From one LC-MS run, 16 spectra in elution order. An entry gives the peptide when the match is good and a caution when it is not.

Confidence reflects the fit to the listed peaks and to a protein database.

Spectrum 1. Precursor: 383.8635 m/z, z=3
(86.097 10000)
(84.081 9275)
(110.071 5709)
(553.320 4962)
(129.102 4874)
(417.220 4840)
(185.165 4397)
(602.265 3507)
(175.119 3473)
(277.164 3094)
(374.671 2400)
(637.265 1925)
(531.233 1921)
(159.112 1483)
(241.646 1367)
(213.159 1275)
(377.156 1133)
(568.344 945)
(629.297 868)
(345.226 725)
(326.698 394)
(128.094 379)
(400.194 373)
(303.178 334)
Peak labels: no ion series assigned
First choice: no peptide assigned

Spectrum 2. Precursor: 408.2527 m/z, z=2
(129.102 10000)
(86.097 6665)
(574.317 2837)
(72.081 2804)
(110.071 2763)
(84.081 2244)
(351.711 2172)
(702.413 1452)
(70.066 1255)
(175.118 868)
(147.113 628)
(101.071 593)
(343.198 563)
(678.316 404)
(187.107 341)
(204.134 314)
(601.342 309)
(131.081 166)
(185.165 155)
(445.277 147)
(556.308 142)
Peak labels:
  147.11 y1
  204.13 y2
  574.32 y6
  702.41 y7
  351.71 y7(2+)
  129.10 y1-H2O
  187.11 y2-NH3
  556.31 y6-H2O
  343.20 y7-NH3(2+)
  84.08 Imm-K-NH3
  86.10 Imm-L/I
First choice: LKGEIAGK
Probability correct: 0.75

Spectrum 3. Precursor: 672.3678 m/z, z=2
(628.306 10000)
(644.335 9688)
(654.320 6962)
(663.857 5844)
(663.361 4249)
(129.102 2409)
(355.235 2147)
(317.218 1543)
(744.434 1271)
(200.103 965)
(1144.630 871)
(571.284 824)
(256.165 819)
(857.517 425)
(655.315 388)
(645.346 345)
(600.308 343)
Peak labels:
  744.43 y6
  857.52 y7
  1144.63 y10
  200.10 b2
  129.10 y1-H2O
  663.36 p-H2O(2+)
  663.86 p-NH3(2+)
First choice: QASAELLEQARK
Probability correct: 0.90
Mass error: +0.4 ppm; Stretches of unproven order: Q1-A2, S3-E5, L7-K12

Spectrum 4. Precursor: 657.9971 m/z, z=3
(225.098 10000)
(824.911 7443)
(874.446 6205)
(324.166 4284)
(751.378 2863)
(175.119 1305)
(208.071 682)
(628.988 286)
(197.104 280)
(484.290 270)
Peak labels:
  175.12 y1
  751.38 y13(2+)
  824.91 y14(2+)
  874.45 y15(2+)
  628.99 y16(3+)
  225.10 b2
  324.17 b3
  197.10 a2
First choice: SHVFGWKAEEAVENGRR
Probability correct: 0.90
Mass error: -0.8 ppm; Stretches of unproven order: G5-R16

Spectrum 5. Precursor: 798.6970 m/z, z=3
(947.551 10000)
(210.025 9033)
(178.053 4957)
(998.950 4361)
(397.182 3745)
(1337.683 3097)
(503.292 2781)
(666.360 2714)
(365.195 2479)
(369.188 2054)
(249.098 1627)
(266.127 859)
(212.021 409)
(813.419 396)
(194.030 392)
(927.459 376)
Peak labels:
  503.29 y5
  666.36 y6
  813.42 y7
  927.46 y8
  998.95 y19(2+)
  397.18 b4
  369.19 a4
First choice: TSAHPSKPNDGGDSDNFYGLTGR as its M+1 isotope
Probability correct: 0.60

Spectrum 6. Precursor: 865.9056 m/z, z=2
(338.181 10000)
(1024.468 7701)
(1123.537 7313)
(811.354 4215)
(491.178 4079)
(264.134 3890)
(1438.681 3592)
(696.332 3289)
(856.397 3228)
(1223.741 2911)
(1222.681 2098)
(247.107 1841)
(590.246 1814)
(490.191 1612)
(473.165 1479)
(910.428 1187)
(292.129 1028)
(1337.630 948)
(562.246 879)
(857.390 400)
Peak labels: no ion series assigned
First choice: none found

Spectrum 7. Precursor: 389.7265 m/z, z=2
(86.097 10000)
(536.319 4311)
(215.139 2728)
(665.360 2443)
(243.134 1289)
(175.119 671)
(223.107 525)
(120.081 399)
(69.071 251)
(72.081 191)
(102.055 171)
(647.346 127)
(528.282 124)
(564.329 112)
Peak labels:
  665.36 y6
  215.14 b2
  647.35 y6-H2O
  86.10 Imm-L/I
  120.08 Imm-F
First choice: ITAQFAK
Probability correct: 0.25

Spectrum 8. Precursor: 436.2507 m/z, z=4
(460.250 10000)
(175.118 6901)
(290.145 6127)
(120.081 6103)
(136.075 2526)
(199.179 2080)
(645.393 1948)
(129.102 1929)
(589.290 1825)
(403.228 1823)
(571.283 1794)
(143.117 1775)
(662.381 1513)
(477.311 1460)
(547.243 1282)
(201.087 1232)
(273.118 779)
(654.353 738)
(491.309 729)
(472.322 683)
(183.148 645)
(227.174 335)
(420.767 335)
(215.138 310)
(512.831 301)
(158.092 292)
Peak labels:
  175.12 y1
  290.15 y2
  403.23 y3
  460.25 y4
  589.29 y5
  491.31 b8(2+)
  158.09 y1-NH3
  273.12 y2-NH3
  571.28 y5-H2O
  199.18 int(LL-CO)
  227.17 int(LL)
First choice: LRDKIELLATEGIDR
Probability correct: 0.90
Mass error: +0.2 ppm; Stretches of unproven order: L1-L8, A9-T10

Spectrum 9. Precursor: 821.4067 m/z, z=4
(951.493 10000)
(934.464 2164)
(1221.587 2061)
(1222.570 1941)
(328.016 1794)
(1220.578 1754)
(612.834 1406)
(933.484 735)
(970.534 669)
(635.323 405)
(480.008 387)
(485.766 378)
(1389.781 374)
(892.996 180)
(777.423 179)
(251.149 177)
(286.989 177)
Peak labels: no ion series assigned
First choice: unassigned

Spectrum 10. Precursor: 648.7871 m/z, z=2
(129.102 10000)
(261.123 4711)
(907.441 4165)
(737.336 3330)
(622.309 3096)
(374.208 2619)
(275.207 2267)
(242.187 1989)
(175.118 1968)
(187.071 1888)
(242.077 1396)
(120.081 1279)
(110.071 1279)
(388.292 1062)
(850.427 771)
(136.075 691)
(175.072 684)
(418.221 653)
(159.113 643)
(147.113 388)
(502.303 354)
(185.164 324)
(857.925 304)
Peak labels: no ion series assigned
First choice: no confident match

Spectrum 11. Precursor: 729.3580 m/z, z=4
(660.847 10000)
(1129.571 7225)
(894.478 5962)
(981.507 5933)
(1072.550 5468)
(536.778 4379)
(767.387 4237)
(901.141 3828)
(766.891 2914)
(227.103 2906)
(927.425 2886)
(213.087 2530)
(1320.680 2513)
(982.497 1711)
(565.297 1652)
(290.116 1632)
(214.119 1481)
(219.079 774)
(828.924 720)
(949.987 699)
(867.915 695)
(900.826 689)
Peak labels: no ion series assigned
First choice: unassigned

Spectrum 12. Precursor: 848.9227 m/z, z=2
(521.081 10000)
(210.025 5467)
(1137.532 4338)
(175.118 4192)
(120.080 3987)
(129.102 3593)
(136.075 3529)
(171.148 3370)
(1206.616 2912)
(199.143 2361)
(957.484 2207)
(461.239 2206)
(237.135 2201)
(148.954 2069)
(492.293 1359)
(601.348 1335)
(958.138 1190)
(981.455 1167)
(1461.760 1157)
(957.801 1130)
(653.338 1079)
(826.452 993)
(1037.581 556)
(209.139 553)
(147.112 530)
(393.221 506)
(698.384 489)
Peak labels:
  147.11 y1
  981.46 y8
  1137.53 y10
  199.14 b2
  461.24 b4
  129.10 y1-H2O
  698.38 b7-H2O
  171.15 a2
  120.08 Imm-F
  136.08 Imm-Y
First choice: VVFDVGVDYEADLQK
Probability correct: 0.85
Mass error: -2.8 ppm; Stretches of unproven order: F3-D4, G6-V7, D8-Q14

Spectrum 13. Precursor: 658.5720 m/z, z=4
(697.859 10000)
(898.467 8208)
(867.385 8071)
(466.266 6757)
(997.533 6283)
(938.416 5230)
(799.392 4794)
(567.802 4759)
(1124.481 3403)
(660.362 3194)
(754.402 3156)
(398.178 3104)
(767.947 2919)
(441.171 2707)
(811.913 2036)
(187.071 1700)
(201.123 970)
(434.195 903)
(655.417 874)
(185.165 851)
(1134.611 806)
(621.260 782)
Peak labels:
  466.27 y4
  799.39 y7
  898.47 y8
  997.53 y9
  567.80 y10(2+)
  697.86 y12(2+)
  754.40 y13(2+)
  811.91 y14(2+)
  441.17 b4
  867.39 b8
  434.20 b8(2+)
  938.42 b9
  1124.48 b11
  621.26 b6-H2O
  187.07 int(DA)
First choice: TDSHPTIDAADLPYHVVAFDYGVK
Probability correct: 0.90
Mass error: -2.4 ppm; Stretches of unproven order: T1-H4, P5-D8, P13-Y14, A18-D20, Y21-K24

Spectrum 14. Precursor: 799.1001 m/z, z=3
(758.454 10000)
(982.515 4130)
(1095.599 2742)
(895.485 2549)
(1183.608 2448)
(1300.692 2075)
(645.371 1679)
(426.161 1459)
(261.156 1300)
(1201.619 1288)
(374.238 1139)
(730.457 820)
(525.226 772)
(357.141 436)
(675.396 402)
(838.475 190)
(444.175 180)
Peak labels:
  261.16 y2
  374.24 y3
  675.40 y6
  838.48 y7
  895.49 y8
  982.52 y9
  1095.60 y10
  645.37 b5
  758.45 b6
  1201.62 b11
  1300.69 b12
  1183.61 b11-H2O
  730.46 a6
  357.14 int(PSDG)
First choice: RFEVLIPSDGSVISGYTTVINK
Probability correct: 0.90
Mass error: -0.4 ppm; Stretches of unproven order: R1-L5, P7-S11, T17-V19, N21-K22

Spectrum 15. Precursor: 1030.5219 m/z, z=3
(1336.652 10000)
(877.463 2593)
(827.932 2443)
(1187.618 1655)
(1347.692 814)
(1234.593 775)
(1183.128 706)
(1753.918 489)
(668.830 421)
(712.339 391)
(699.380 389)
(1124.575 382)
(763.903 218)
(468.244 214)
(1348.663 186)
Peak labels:
  1124.58 y9
  1336.65 y11
  668.83 y11(2+)
  1187.62 b10
  699.38 b12(2+)
  763.90 b13(2+)
  827.93 b14(2+)
  1753.92 b15
  877.46 b15(2+)
  468.24 int(QPLE)
First choice: SKQPDRLFSQPLEQVPDFVFNEDVVR
Probability correct: 0.60

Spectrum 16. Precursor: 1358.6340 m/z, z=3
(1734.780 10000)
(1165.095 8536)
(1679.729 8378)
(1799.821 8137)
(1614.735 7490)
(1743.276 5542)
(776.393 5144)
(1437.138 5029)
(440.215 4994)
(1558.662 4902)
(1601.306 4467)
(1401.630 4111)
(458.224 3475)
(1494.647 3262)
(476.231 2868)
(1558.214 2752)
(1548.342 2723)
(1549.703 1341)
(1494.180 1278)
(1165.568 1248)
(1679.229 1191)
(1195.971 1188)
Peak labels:
  776.39 y6
  1494.18 y26(2+)
  1558.21 y27(2+)
  1614.74 y28(2+)
  1679.23 y29(2+)
  1743.28 y30(2+)
  1799.82 y31(2+)
  476.23 b5
  1549.70 y27-NH3(2+)
  1734.78 y30-NH3(2+)
  458.22 b5-H2O
First choice: TSSTVIQEIQDAALESAIEEHEEEESALEEPEDIFR
Probability correct: 0.60

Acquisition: The origin of the sample is Pseudomonas putida KT2440. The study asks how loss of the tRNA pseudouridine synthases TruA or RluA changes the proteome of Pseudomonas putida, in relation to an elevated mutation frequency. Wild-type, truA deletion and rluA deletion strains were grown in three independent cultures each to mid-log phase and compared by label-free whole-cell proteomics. Recorded for this sample: strain: PaW85 (KT2440 isogenic); material: whole cells; genotype: rluA deletion; medium: M9 glucose + casamino acids; time: mid-log phase. The digesting enzyme was trypsin. Instrument: LTQ Orbitrap XL.